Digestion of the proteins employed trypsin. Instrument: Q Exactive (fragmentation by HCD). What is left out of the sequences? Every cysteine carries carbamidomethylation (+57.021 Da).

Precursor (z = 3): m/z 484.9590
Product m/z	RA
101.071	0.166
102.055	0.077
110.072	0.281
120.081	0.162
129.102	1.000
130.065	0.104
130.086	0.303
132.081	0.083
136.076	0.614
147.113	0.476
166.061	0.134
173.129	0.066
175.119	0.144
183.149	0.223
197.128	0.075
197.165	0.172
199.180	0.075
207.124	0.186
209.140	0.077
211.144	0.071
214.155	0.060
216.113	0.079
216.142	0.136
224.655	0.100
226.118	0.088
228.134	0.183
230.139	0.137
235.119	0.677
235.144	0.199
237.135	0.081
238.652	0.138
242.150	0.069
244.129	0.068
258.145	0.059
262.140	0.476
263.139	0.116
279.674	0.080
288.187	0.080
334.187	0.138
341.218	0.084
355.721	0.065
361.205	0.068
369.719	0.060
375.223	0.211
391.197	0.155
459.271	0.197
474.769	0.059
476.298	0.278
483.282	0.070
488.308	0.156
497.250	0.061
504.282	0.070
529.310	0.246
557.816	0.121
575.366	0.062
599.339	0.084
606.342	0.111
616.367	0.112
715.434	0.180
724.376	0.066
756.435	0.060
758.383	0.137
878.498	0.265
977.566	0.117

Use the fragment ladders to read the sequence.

At charge 3+, a precursor m/z of 484.9590 gives a neutral mass of 1451.855 Da.

y series, read from the C-terminus, beginning at water plus a proton (19.018):
y1 147.113: +128.095 = K
y2 262.140: +115.027 = D
y3 375.223: +113.083 = L/I
y4 488.308: +113.085 = L/I
y5 616.367: +128.059 = Q
y6 715.434: +99.067 = V
y7 878.498: +163.064 = Y
y8 977.566: +99.068 = V
From: last y ion; to: whole peptide (MH+); difference: 475.30 = unidentified residues

Series: b; read from: N-terminus; start: a proton (1.007):
b ion 476.298: +475.291 = unidentified residues
b ion 575.366: +99.068 = V

These steps get as far as [475.291 Da]VYVQLLDK, leaving the gaps open. Read L as L or I.

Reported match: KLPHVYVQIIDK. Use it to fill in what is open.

475.291 Da is KLPH, whose residues add up to 475.291.
Total: 1451.850 Da calculated, 1451.855 Da from the precursor.

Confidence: confident
Peaks accounted for: 101.071 immonium Q; 110.072 immonium H; 129.102 y1-H2O; 130.086 y1-NH3; 136.076 immonium Y; 147.113 y1; 183.149 int. LP-CO; 207.124 int. PH-CO; 209.140 int. HV-CO; 211.144 int. LP; 214.155 int. QI-CO; 228.134 int. VQ; 230.139 b4-NH3²⁺; 235.119 int. PH; 235.144 int. VY-CO; 237.135 int. HV; 238.652 b4²⁺; 242.150 int. QI; 244.129 y2-H2O; 262.140 y2; 263.139 int. VY; 279.674 b5-NH3²⁺; 288.187 b5²⁺; 334.187 int. PHV; 341.218 int. VQI; 361.205 b6-NH3²⁺; 369.719 b6²⁺; 375.223 y3; 391.197 int. YVQ; 459.271 b4-NH3; 474.769 b8-NH3²⁺; 476.298 b4; 483.282 b8²⁺; 488.308 y4; 497.250 int. PHVY; 504.282 int. YVQI; 557.816 y9²⁺; 575.366 b5; 599.339 y5-NH3; 606.342 y10²⁺; 616.367 y5; 715.434 y6; 724.376 int. PHVYVQ; 878.498 y7; 977.566 y8